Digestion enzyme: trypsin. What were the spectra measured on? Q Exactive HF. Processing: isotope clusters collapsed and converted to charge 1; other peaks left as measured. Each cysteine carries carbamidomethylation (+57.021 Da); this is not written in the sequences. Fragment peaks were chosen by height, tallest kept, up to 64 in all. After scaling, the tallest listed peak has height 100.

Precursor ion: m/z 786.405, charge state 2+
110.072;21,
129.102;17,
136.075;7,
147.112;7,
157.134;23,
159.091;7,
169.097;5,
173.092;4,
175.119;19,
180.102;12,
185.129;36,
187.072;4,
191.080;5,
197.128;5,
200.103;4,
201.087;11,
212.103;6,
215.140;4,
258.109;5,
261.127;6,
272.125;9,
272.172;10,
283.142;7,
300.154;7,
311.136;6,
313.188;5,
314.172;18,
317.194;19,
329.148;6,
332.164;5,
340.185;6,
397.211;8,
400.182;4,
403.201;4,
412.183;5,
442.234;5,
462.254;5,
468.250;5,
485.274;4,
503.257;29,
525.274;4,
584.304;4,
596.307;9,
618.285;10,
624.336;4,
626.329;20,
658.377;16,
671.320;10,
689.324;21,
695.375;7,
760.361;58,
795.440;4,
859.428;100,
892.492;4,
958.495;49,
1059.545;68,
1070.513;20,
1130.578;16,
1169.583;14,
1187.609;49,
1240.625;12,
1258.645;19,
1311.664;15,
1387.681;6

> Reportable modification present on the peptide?
None.

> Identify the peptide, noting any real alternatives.
LAEAGATVVAADADAAR
Confidence: 99%

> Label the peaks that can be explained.
- 157.134: a2
- 173.092: int AT
- 175.119: y1
- 185.129: b2
- 187.072: int AD
- 200.103: int AGA
- 201.087: int AE
- 258.109: int EAG
- 272.125: int AEA
- 314.172: b3
- 317.194: y3
- 329.148: int AEAG
- 442.234: b5
- 503.257: y5
- 596.307: b7-18
- 618.285: y6
- 671.320: y7-18
- 689.324: y7
- 695.375: b8-18
- 760.361: y8
- 859.428: y9
- 958.495: y10
- 1059.545: y11
- 1130.578: y12
- 1169.583: y13-18
- 1187.609: y13
- 1240.625: y14-18
- 1258.645: y14
- 1387.681: y15

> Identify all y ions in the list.
y1, y3, y5, y6, y7, y8, y9, y10, y11, y12, y13, y14 and y15.

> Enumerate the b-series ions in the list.
b2, b3 and b5.

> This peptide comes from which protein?
Short-chain type dehydrogenase/reductase (SRIMR7_34710, A0ABY3ZAJ3), residues 33 to 49.